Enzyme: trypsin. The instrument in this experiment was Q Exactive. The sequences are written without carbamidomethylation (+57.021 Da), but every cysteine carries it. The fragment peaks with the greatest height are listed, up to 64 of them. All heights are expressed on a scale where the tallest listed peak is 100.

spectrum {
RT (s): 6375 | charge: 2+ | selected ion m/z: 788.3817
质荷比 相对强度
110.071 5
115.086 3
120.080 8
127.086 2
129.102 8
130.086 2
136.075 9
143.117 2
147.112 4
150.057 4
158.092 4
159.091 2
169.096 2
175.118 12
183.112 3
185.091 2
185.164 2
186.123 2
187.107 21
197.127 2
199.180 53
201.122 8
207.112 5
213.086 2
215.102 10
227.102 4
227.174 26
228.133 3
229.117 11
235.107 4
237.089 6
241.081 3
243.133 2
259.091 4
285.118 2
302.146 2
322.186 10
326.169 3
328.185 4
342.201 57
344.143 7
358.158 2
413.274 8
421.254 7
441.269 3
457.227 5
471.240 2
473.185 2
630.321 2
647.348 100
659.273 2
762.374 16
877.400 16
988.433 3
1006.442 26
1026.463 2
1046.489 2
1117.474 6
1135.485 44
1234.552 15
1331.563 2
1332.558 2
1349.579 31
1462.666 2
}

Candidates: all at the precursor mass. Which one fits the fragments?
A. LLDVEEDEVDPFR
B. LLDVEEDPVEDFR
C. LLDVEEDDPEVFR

Answer: C
The b and y ions that match come to 12 for A, 12 for B and 15 for C.

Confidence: secure, 99%
Ion assignments: 120.08 (Imm-F); 158.09 (y1-NH3); 175.12 (y1); 185.09 (DP-CO internal); 187.11 (DV-CO internal); 199.18 (a2); 201.12 (LD-CO internal); 213.09 (DP internal); 215.10 (DV internal); 227.10 (PE internal); 227.17 (b2); 229.12 (LD internal); 241.08 (EE-H2O internal); 259.09 (EE internal); 322.19 (y2); 326.17 (PEV internal); 328.19 (LDV internal); 342.20 (b3); 344.14 (DVE internal); 358.16 (VEE internal); 413.27 (a4); 421.25 (y3); 441.27 (b4); 457.23 (LDVE internal); 473.19 (DVEE internal); 630.32 (y5-NH3); 647.35 (y5); 762.37 (y6); 877.40 (y7); 988.43 (y8-H2O); 1006.44 (y8); 1026.46 (b9); 1117.47 (y9-H2O); 1135.49 (y9); 1234.55 (y10); 1331.56 (y11-H2O); 1332.56 (y11-NH3); 1349.58 (y11); 1462.67 (y12)